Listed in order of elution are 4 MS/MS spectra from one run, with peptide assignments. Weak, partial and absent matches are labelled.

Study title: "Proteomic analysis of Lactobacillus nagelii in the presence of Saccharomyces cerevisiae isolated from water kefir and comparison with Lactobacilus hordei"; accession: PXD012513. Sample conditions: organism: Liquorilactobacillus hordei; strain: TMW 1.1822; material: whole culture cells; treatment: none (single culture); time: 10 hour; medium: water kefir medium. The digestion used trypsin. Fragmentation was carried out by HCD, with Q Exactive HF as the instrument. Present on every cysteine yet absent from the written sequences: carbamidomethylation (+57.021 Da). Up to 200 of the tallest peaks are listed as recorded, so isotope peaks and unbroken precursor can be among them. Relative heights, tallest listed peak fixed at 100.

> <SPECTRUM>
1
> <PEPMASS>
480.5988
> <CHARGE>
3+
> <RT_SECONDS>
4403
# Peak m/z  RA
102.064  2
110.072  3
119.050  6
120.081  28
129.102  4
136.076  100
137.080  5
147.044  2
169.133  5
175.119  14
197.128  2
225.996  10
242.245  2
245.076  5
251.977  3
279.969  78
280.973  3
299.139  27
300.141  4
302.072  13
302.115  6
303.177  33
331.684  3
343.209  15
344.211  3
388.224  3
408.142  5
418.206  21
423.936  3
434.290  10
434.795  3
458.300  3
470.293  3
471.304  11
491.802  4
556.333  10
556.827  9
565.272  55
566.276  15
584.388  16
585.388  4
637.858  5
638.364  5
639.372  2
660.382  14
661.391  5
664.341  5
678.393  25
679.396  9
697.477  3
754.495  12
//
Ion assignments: [(175.119, "y1"), (303.177, "y3"), (418.206, "y4"), (565.272, "y5"), (664.341, "y6"), (678.393, "b7"), (388.224, "b8^2+"), (660.382, "b7-H2O"), (110.072, "H immonium"), (120.081, "F immonium"), (566.276, "y5 iso1"), (661.391, "b7-H2O iso1"), (679.396, "b7 iso1")]
Matches:
1) LGIHVASPVFDGAR at M+1 [very likely, 90%]
Theoretical neutral mass: 1437.7728 Da | Explained intensity: 36% | Backbone bonds with an ion: 6 of 13 | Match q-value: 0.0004 | From protein: DNA-directed RNA polymerase subunit beta (rpoB, A0A3Q8CXX9)

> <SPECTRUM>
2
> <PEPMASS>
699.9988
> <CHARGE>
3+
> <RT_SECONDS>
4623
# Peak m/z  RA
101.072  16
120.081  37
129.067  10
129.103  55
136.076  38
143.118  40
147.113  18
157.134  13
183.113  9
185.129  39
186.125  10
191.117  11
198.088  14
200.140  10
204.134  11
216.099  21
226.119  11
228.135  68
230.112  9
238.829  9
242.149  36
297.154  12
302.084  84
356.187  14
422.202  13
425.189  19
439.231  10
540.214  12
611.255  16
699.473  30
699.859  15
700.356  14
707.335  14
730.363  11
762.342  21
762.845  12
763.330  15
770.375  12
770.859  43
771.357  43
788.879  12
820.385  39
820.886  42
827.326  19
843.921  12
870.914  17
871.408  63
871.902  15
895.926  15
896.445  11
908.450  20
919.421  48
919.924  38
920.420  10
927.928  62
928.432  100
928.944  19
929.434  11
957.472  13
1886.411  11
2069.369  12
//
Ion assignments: [(147.113, "y1"), (425.189, "y3"), (540.214, "y4"), (611.255, "y5"), (827.326, "y7"), (770.859, "y13^2+"), (820.385, "y14^2+"), (870.914, "y15^2+"), (927.928, "y16^2+"), (129.067, "b2"), (242.149, "b3"), (356.187, "b4"), (129.103, "y1-H2O"), (763.330, "y7-CH4SO"), (762.342, "y13-NH3^2+"), (919.421, "y16-NH3^2+"), (439.231, "b5-H2O"), (770.375, "b15-NH3^2+"), (101.072, "a2"), (762.845, "y13-NH3^2+ iso1"), (771.357, "y13^2+ iso1"), (820.886, "y14^2+ iso1"), (871.408, "y15^2+ iso1"), (871.902, "y15^2+ iso2"), (919.924, "y16-NH3^2+ iso1"), (920.420, "y16-NH3^2+ iso2"), (928.432, "y16^2+ iso1")]
Matches:
1) AGINTVQELTNKSEADMM[Oxidation]K at M+2 [toss-up, 40%]
2) AGINTVQELTNKSEADM[Oxidation]MK at M+2 [long shot, 30%]
3) AGIN[Deamidated]TVQELTNKSEADM[Oxidation]MK at M+1 [long shot, 20%]

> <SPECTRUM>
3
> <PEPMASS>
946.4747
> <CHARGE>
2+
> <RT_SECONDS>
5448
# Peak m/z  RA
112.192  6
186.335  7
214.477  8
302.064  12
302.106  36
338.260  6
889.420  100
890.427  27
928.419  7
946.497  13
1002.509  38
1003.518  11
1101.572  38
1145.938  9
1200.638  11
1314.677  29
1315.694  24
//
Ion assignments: [(889.420, "y7"), (1002.509, "y8"), (1101.572, "y9"), (1200.638, "y10"), (1314.677, "y11"), (890.427, "y7 iso1"), (1003.518, "y8 iso1")]
Matches:
1) ASASM[Oxidation]INVVIPYYGYAR at M+1 [very likely, 90%]
Theoretical neutral mass: 1889.9346 Da | Explained intensity: 67% | Backbone bonds with an ion: 5 of 16 | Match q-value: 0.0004 | From protein: Ribose-phosphate pyrophosphokinase (prs, A0A3Q8CSB6)

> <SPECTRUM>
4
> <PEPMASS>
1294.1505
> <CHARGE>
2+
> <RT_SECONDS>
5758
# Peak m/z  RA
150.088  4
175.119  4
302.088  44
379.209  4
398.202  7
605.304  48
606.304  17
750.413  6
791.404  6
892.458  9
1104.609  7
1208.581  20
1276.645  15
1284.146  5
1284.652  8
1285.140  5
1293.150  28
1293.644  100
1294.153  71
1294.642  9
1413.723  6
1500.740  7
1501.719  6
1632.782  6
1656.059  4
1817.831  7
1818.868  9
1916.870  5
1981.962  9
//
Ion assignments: [(175.119, "y1"), (379.209, "y3"), (605.304, "y5"), (791.404, "y7"), (892.458, "y8"), (1104.609, "y10"), (1276.645, "y12"), (1413.723, "y13"), (1500.740, "y14"), (1817.831, "y16"), (750.413, "b8-H2O"), (1284.146, "precursor-H2O^2+"), (1293.150, "precursor^2+"), (398.202, "internal-PATQ"), (606.304, "y5 iso1"), (1284.652, "precursor-H2O^2+ iso1"), (1293.644, "precursor^2+ iso1"), (1294.153, "precursor^2+ iso2")]
Matches:
1) GLPATQTVWMSHGDLVTSVPEGFR at M+2 [very likely, 90%]
Theoretical neutral mass: 2584.2744 Da | Explained intensity: 75% | Backbone bonds with an ion: 10 of 23 | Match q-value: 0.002 | From protein: GMP synthase [glutamine-hydrolyzing] (guaA, A0A3S6QRI0)